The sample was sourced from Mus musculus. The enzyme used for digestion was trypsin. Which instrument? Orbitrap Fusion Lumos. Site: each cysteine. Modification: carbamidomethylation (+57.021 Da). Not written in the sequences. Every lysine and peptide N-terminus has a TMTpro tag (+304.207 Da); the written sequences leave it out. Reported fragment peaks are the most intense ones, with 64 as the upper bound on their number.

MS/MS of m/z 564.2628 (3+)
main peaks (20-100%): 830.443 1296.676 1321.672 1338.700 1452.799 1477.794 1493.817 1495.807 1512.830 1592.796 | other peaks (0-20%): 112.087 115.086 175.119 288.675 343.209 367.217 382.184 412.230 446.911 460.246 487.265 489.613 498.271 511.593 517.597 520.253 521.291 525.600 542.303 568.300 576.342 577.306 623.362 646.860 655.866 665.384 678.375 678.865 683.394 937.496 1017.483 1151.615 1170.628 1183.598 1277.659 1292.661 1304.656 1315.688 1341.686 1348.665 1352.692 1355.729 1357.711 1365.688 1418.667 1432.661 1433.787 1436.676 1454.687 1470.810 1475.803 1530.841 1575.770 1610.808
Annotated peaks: 175.119 y1 +R, 343.209 y3 +PA, 382.184 y6^2 +PRS(ph), 576.342 b2 +RD, 288.675 b2^2, 412.230 y4-98, 665.384 y6-98, 830.443 b6-98, 542.303 b8-98^2, 112.087 Imm-R-17
Suggested sequence: RDGGAS(ph)PRS(ph)PAR (highly likely, 90%)
PTMs: phosphorylation on S6 and phosphorylation on S9
Chemical formula: C56[13C]7H110N22[15N]2O26P2
Calculated mass: 1689.7674 Da
Cleavages seen: 4 of 11
Residues the ladder does not order: R1-D2, G3-S6, P7-S9, P10-A11